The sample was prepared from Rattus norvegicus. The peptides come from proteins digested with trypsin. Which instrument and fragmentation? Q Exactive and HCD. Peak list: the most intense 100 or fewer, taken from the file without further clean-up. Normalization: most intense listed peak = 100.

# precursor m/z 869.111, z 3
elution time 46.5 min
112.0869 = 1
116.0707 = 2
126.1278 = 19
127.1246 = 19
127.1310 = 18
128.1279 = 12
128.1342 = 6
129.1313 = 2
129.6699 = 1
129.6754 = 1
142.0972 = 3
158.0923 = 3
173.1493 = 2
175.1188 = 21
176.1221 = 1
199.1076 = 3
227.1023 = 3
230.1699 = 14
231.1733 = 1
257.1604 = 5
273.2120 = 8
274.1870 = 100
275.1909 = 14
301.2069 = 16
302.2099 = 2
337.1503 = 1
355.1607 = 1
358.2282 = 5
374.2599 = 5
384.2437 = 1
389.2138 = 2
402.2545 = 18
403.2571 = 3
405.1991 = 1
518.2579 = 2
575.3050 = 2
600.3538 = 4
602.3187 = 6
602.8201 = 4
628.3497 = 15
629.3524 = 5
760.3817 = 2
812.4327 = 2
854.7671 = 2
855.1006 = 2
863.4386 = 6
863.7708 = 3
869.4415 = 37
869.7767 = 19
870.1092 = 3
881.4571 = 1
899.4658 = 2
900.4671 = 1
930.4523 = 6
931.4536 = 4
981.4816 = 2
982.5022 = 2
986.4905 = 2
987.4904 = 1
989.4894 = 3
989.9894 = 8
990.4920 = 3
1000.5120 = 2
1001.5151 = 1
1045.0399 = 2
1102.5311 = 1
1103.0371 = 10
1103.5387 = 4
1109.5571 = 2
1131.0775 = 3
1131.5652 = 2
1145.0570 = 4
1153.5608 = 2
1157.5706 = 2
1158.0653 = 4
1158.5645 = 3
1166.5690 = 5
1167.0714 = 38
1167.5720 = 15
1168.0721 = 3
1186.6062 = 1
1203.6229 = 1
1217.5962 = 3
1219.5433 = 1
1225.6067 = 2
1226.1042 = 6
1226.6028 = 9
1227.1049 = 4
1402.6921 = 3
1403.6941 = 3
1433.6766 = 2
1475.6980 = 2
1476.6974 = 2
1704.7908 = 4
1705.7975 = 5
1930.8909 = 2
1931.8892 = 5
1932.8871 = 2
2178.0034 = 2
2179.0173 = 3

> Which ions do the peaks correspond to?
274.1870 y2, 175.1188 y1, 126.1278 tag reporter, 127.1246 tag reporter, 402.2545 b2, 127.1310 tag reporter, 301.2069 b1, 628.3497 b4, 275.1909 y2 iso1, 230.1699 whole tag, 128.1279 tag reporter, 273.2120 a1, 863.4386 prec-NH3(3+), 128.1342 tag reporter, 602.3187 y10(2+), 374.2599 a2, 257.1604 y2-NH3, 1166.5690 b20(2+), 629.3524 b4 iso1, 602.8201 y10(2+) iso1, 1158.0653 b20-NH3(2+), 600.3538 a4, 199.1076 int. TP, 403.2571 b2 iso1, 989.4894 y18(2+), 158.0923 y1-NH3, 1402.6921 b12, 863.7708 prec-NH3(3+) iso1, 227.1023 int. PE, 1158.5645 b20-NH3(2+) iso1, 1403.6941 b12 iso1, 389.2138 y3, 1476.6974 y13-NH3 iso1, 518.2579 y4, 1000.5120 b8, 760.3817 y6, 899.4658 b7, 986.4905 y8-NH3, 1157.5706 b20-H2O(2+), 1475.6980 y13-NH3, 812.4327 b6, 302.2099 b1 iso1, 982.5022 b8-H2O, 129.1313 tag reporter, 1001.5151 b8 iso1, 231.1733 whole tag iso1, 384.2437 b2-H2O, 987.4904 y8-NH3 iso1, 112.0869 imm R-NH3, 900.4671 b7 iso1, 881.4571 b7-H2O, 1203.6229 y10, 1102.5311 y20(2+), 176.1221 y1 iso1, 1186.6062 y10-NH3

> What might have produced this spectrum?
  (tmt)-ATPEPSSTLSSDTVSRLEEDVR - 99%